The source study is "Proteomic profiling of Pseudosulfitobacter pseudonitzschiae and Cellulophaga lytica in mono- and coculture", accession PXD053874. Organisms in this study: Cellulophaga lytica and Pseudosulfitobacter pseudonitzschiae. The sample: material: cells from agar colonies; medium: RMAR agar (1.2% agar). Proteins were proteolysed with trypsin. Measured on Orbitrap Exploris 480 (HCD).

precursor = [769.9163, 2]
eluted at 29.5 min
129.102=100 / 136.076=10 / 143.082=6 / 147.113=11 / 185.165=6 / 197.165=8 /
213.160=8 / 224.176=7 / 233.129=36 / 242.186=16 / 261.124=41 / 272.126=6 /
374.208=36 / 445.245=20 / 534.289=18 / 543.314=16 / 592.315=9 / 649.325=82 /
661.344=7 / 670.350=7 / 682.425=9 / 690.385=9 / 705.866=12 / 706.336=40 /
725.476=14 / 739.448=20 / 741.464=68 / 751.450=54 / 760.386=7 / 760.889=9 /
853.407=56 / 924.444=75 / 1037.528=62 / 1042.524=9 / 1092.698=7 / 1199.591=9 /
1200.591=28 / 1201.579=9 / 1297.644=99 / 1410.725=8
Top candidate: KLPYLAFGDSNSVK (99%)
Modified residues: none | Molecular formula: C71H111N17O21 | Error: +2.6 ppm | Share of listed intensity explained: 65% | Taxon: Cellulophaga lytica | Stretches of unproven order: G8-D9, S10-V13
Annotation:
129.102 → y1-H2O
136.076 → imm(Y)
147.113 → y1
224.176 → b2-H2O
233.129 → PY-CO internal
242.186 → b2
261.124 → PY internal
374.208 → LPY internal
445.245 → PYLA internal
534.289 → y5
592.315 → PYLAF internal
705.866 → y13++
706.336 → y7
853.407 → y8
924.444 → y9
1037.528 → y10
1200.591 → y11
1297.644 → y12
1410.725 → y13